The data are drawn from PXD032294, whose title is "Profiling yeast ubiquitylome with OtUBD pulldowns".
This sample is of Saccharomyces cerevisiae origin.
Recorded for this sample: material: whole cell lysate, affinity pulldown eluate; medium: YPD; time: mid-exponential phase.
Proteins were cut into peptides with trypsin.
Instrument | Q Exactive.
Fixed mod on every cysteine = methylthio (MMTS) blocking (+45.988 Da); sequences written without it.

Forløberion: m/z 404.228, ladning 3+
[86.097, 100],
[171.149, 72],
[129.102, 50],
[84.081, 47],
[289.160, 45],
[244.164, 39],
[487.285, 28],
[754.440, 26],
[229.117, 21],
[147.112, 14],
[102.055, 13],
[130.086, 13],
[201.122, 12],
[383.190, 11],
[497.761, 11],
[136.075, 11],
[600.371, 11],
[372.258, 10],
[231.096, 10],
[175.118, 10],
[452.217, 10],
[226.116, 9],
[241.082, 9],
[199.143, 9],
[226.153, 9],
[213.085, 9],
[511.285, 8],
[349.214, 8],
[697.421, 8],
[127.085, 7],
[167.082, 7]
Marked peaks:
147.11: y1+
244.16: y2+
372.26: y3+
487.29: y4+
600.37: y5+
697.42: y6+
349.21: y6++
754.44: y7+
199.14: b2+
129.10: y1-H2O+
130.09: y1-NH3+
226.15: y2-H2O+
497.76: y9-H2O++
171.15: a2+
201.12: internal VE-CO
229.12: internal VE
383.19: internal GPID
84.08: K-NH3 immonium
86.10: L/I immonium
102.06: E immonium
Candidates:
* VVEEGPIDKPK (99%)
Mods: none | Share of listed intensity explained: 79%